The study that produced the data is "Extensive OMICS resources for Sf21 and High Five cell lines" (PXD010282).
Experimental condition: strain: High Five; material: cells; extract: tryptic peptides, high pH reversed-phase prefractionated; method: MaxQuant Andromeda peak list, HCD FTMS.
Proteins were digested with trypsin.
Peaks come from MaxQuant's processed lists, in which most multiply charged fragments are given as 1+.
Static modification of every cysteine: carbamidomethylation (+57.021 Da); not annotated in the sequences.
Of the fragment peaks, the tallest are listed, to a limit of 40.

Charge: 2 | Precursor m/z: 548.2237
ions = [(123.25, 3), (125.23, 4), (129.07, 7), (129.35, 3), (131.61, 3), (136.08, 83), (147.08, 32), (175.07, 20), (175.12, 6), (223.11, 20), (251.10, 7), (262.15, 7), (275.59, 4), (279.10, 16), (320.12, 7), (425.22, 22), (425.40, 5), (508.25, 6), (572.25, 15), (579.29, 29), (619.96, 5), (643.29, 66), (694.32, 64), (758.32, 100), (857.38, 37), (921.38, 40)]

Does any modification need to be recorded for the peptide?
Yes, report oxidation on M6.

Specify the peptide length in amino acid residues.
Its length is 9 residues.

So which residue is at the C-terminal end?
Residue: arginine (R).

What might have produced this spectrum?
SSYDAM(+15.99)YSR (confidence 99%)

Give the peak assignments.
175.12 → y1
262.15 → y2
425.22 → y3
572.25 → y4
643.29 → y5
758.32 → y6
921.38 → y7
175.07 → b2
508.25 → y4-CH4SO
579.29 → y5-CH4SO
694.32 → y6-CH4SO
857.38 → y7-CH4SO
320.12 → b3-H2O
147.08 → a2
223.11 → int(SY-CO)
251.10 → int(SY)
279.10 → int(YD)
136.08 → imm. Y

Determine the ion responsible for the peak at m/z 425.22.
m/z 425.22, ion y3, the last 3 residues (YSR), charge 1+.